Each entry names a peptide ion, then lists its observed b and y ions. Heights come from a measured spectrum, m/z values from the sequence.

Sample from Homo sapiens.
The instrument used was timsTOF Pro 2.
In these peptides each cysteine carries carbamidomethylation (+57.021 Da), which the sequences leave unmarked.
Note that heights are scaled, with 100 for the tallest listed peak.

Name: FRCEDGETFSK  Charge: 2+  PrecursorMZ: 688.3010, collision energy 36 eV
  234.145: 33 <y2>
  304.177: 12 <b2>
  381.213: 49 <y3>
  464.207: 7 <b3>
  482.261: 86 <y4>
  593.250: 44 <b4>
  611.304: 3 <y5>
  668.325: 48 <y6>
  708.277: 100 <b5>
  765.298: 15 <b6>
  783.352: 31 <y7>
  894.341: 69 <b7>
  912.395: 3 <y8>
  995.389: 58 <b8>
  1072.425: 11 <y9>
  1142.457: 62 <b9>
  1228.526: 3 <y10>
  1229.489: 35 <b10>

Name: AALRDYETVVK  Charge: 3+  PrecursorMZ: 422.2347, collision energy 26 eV
  246.181: 16 <y2>
  345.250: 68 <y3>
  446.297: 77 <y4>
  505.269: 67 <y8++>
  527.294: 55 <b5>
  561.811: 36 <y9++>
  597.330: 42 <y10++>
  690.357: 16 <b6>
  819.400: 14 <b7>
  920.447: 100 <b8>

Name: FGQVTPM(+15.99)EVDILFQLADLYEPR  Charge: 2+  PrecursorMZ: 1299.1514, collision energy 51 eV
  401.214: 69 <y3>
  533.272: 13 <b5>
  777.360: 65 <b7>
  792.389: 100 <y6>
  1251.637: 29 <y10>
  1621.793: 65 <b14>

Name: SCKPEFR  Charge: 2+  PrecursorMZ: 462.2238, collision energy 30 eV
  322.187: 17 <y2>
  451.230: 16 <y3>
  548.283: 100 <y4>
  602.260: 17 <b5>
  676.378: 25 <y5>

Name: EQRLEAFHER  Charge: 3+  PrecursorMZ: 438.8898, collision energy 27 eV
  304.162: 64 <y2>
  414.210: 43 <b3>
  441.220: 64 <y3>
  527.294: 15 <b4>
  529.281: 33 <y8++>
  588.289: 19 <y4>
  656.336: 100 <b5>
  659.326: 28 <y5>
  901.453: 73 <y7>

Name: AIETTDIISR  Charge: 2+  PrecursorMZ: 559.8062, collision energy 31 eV
  262.151: 30 <y2>
  314.171: 18 <b3>
  375.235: 37 <y3>
  488.319: 75 <y4>
  603.346: 58 <y5>
  631.293: 6 <b6>
  704.394: 51 <y6>
  744.377: 20 <b7>
  805.441: 63 <y7>
  934.484: 100 <y8>

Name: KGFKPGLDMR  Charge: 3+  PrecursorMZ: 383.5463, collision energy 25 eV
  306.159: 41 <y2>
  333.192: 23 <b3>
  344.676: 28 <y6++>
  408.723: 8 <y7++>
  421.186: 28 <y3>
  461.287: 44 <b4>
  534.270: 100 <y4>
  591.292: 71 <y5>
  688.345: 94 <y6>
  816.440: 38 <y7>